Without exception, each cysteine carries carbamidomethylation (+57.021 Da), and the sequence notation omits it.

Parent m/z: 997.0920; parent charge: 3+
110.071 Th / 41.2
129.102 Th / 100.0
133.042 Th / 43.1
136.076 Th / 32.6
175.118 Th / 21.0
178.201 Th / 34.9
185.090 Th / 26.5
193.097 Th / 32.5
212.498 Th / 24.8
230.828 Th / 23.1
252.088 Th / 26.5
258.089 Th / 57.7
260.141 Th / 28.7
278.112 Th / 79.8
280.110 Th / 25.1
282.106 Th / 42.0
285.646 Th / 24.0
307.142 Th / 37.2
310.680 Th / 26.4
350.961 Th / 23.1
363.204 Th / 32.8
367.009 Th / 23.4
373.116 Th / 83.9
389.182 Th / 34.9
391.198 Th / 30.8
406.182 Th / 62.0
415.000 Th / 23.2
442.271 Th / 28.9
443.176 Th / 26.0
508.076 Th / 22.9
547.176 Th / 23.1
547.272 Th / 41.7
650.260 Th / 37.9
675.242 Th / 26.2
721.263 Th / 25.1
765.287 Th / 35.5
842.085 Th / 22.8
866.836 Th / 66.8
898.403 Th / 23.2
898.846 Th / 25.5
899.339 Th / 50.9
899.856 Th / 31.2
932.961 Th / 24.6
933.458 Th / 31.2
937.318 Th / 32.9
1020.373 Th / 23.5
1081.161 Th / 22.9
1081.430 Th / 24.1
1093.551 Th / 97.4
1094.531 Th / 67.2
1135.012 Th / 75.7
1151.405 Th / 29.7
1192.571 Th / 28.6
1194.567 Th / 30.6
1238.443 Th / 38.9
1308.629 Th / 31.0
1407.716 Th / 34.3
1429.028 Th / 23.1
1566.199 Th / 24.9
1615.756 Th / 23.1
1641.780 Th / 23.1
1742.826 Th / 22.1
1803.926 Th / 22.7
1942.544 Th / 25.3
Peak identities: y2 +CK (307.142), y9 (1093.551), y9^2 (547.272), y11 +NT (1308.629), y12 +V (1407.716), y20^2 (1135.012), b3 +DPC (373.116), b6 +FSN (721.263), y1-H2O (129.102), a2 (185.090), immonium C(cam) (133.042)
Top hit: DPCFSNPCQGSATCVNTPGERSFLCK (low)
Neutral mass: 2988.254 Da

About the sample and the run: Experimental condition: run type: standard. Fragmentation by HCD. No biological sample was used; the peptides were synthesised.